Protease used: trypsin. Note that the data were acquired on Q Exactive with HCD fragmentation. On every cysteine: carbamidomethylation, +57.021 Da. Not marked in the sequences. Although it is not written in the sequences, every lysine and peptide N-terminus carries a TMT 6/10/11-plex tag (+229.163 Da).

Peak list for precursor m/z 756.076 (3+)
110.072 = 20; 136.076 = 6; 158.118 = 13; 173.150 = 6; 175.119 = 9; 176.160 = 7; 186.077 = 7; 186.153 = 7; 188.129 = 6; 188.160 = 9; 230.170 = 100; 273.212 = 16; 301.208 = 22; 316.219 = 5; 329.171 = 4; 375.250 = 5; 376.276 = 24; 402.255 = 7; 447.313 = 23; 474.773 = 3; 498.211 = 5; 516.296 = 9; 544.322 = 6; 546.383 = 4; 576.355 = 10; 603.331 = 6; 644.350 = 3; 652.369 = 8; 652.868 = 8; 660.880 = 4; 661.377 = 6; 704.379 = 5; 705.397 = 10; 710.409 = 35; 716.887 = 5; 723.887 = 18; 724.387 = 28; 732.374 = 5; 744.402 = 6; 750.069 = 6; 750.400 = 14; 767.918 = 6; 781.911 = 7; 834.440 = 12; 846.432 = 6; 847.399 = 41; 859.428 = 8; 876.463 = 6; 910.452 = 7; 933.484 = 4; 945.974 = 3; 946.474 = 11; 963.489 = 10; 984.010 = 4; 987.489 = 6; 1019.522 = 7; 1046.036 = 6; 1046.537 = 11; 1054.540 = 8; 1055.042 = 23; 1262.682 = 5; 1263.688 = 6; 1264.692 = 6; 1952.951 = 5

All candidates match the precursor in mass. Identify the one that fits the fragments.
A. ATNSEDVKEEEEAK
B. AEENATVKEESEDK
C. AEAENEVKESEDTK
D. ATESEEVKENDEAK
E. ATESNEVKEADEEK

Selected: A, ATNSEDVKEEEEAK.

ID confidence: near certain, 99%
What each peak is: 230.170 whole tag; 273.212 a1; 301.208 b1; 376.276 y1; 402.255 b2; 447.313 y2; 516.296 b3; 576.355 y3; 603.331 b4; 652.369 b8(2+); 652.868 b8(2+) 13C; 660.880 y7(2+); 661.377 y7(2+) 13C; 704.379 a5; 705.397 y4; 710.409 y8(2+); 716.887 b9(2+); 732.374 b5; 750.069 precursor-18(3+); 750.400 precursor-17(3+); 767.918 y9(2+); 834.440 y5; 847.399 b6; 910.452 b12(2+); 945.974 b13(2+); 946.474 b7; 963.489 y6